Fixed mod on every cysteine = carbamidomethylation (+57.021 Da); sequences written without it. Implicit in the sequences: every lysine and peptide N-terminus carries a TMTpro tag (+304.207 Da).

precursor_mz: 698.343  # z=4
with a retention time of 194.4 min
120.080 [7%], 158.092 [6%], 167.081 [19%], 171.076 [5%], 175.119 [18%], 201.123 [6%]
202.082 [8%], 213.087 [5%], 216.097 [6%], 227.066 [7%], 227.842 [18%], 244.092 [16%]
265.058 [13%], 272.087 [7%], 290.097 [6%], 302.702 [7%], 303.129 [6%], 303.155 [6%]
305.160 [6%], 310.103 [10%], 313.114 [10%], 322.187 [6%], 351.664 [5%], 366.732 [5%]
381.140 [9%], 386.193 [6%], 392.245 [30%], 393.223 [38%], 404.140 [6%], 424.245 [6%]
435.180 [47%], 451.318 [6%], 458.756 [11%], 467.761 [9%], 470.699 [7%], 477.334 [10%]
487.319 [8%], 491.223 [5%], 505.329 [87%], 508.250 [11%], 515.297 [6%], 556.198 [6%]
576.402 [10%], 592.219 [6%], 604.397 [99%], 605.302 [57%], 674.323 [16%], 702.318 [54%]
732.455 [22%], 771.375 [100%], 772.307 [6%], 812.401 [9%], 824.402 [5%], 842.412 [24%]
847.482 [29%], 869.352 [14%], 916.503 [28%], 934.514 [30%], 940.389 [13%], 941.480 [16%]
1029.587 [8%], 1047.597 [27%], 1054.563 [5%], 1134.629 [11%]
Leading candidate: SLVQDSLSTNSSDLVAPS[Phospho]PDAFR
Confidence in the match: 0.99
Modified residues: phosphorylation on S18
Monoisotopic mass: 2789.3445 Da
Intensity explained: 81%
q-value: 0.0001
Protein: TP53-binding protein 1 (TP53BP1, Q12888)
Neutral mass: 2789.343 Da
Residues the ladder does not order: T9-V15
Peak identities:
immonium F	120.080
y1-NH3	158.092
y1	175.119
internal SL	201.123
internal NS	202.082
internal PD	213.087
internal TN	216.097
internal QD	244.092
internal PS[Phospho]	265.058
internal SSD-H2O	272.087
internal SSD	290.097
internal STN	303.129
y5(2+)	303.155
y2-NH3	305.160
y2	322.187
y7-H3PO4(2+)	386.193
b1	392.245
y3	393.223
internal NSSD	404.140
y7(2+)	435.180
y8(2+)	470.699
a2	477.334
b2-H2O	487.319
y4-NH3	491.223
b2	505.329
y4	508.250
a3	576.402
b3	604.397
y5	605.302
y6-H3PO4	674.323
b4	732.455
y7-H3PO4	771.375
y6	772.307
y8-H3PO4	842.412
b5	847.482
y7	869.352
b6-H2O	916.503
b6	934.514
y8	940.389
y9-H3PO4	941.480
b7-H2O	1029.587
b7	1047.597
y10-H3PO4	1054.563
b8	1134.629

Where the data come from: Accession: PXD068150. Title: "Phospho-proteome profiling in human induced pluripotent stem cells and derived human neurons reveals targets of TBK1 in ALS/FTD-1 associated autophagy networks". organism=Homo sapiens. Conditions of this sample: method: TMTpro 18-plex, Orbitrap HCD MS2. The protein sample was treated with trypsin for digestion. Peptides were fragmented with HCD.